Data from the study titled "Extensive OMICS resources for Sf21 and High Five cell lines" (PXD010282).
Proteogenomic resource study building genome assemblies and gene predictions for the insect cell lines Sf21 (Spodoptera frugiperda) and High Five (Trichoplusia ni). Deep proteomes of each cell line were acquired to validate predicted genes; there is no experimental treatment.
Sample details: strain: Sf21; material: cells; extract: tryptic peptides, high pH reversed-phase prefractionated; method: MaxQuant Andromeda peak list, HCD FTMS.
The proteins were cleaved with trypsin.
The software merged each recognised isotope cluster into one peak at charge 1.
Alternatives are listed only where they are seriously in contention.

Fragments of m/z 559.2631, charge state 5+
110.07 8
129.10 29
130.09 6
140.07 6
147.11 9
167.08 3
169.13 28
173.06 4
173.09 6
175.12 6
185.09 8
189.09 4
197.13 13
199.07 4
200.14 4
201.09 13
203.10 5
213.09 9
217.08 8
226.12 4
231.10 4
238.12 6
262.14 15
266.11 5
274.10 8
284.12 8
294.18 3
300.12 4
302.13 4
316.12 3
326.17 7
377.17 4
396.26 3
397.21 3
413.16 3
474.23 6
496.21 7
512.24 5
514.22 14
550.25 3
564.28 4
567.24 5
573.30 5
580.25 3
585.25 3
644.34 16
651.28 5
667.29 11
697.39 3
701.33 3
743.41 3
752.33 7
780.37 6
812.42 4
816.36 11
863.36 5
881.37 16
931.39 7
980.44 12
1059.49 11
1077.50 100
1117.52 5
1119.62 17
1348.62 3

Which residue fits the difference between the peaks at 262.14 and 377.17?
A gap of 115.03 fits aspartate (D), residue mass 115.03.

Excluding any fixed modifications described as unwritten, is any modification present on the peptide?
Nope.

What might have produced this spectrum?
ETAETAKPVAEDTTDGVPVETHHDDK
Chance of being right: 0.99

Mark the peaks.
imm H: 110.07
y1-H2O: 129.10
y1-NH3: 130.09
y1: 147.11
int. PV-CO: 169.13
int. DG: 173.06
int. TA: 173.09
y3++: 189.09
int. PV: 197.13
int. DT-H2O: 199.07
int. AK: 200.14
int. AE: 201.09
a2: 203.10
b2-H2O: 213.09
int. DT: 217.08
b2: 231.10
y2: 262.14
int. TDG: 274.10
b3-H2O: 284.12
b3: 302.13
int. AED: 316.12
int. PVE: 326.17
y3: 377.17
int. AKPV: 396.26
int. PVAE: 397.21
b4-H2O: 413.16
int. PVAED: 512.24
y4: 514.22
b11++: 564.28
b6-H2O: 585.25
y5: 651.28
int. PVETHH: 701.33
y6: 752.33
y7-H2O: 863.36
y7: 881.37
y8: 980.44
y9-H2O: 1059.49
y9: 1077.50
y12: 1348.62

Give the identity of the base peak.
m/z: 1077.50 | Ion: y9 | Description: the last 9 residues (PVETHHDDK), charge 1+

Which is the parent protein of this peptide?
Protein lava lamp-like (LOC118263635, A0A9R0CWJ0, Spodoptera frugiperda), residues 910 to 935; the same sequence is also encoded elsewhere (other genes: 1).

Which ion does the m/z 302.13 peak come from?
The peak at m/z 302.13 is assigned to b3, which represents the first 3 residues (ETA), charge 1+.

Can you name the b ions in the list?
b2, b3 and b11.